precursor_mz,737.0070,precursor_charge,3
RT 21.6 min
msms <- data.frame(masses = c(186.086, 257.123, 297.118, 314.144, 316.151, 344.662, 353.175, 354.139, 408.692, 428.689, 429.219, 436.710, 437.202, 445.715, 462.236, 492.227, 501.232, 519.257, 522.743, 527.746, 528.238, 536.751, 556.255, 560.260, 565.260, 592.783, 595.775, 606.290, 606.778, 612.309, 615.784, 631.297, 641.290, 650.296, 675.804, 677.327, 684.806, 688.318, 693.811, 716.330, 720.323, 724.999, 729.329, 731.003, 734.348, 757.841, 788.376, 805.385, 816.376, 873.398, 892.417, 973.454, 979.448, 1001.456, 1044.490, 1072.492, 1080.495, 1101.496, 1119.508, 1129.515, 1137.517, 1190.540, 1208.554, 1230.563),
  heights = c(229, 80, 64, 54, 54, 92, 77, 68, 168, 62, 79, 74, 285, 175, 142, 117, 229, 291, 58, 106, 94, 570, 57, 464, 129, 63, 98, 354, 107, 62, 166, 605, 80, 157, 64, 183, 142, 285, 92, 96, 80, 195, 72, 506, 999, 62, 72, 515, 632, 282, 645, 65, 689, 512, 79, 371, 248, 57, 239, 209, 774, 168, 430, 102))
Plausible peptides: {"RANSMAGQGQAGTSSAGASGPSMK": 0.99}
Modifications: none | Chemical formula: C85H145N31O34S2 | Explained intensity: 90% | Species: Rhodotorula toruloides | Measured neutral mass: 2207.999 Da | Stretches of unproven order: R1-S4, P21-K24
Ions assigned:
y4	462.236
y5	519.257
y6	606.290
y7	677.327
y8	734.348
y9	805.385
y10	892.417
y11	979.448
y12	1080.495
y13	1137.517
y14	1208.554
b4	429.219
b5	560.260
b6	631.297
b6²⁺	316.151
b7	688.318
b7²⁺	344.662
b8	816.376
b8²⁺	408.692
b9	873.398
b9²⁺	437.202
b10	1001.456
b10²⁺	501.232
b11	1072.492
b11²⁺	536.751
b12	1129.515
b12²⁺	565.260
b13	1230.563
b13²⁺	615.784
y13-H2O	1119.508
y14-H2O	1190.540
y14-H2O²⁺	595.775
b9-NH3²⁺	428.689
b10-H2O²⁺	492.227
b11-H2O²⁺	527.746
b11-NH3²⁺	528.238
b12-H2O²⁺	556.255
b13-H2O²⁺	606.778
b14-H2O²⁺	650.296
b15-H2O²⁺	693.811
b16-H2O²⁺	729.329
b17-H2O²⁺	757.841
a8	788.376
a10	973.454
parent-H2O³⁺	731.003
internal AN	186.086
internal AGQ	257.123
internal QGQ	314.144

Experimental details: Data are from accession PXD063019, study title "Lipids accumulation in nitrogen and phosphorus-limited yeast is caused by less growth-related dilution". The study covers Yarrowia lipolytica and Rhodotorula toruloides. Sample details: strain: IFO0880; material: cells; method: label-free data-dependent acquisition, Orbitrap Fusion Lumos. Digestion of the proteins employed trypsin. Fragmentation used: HCD.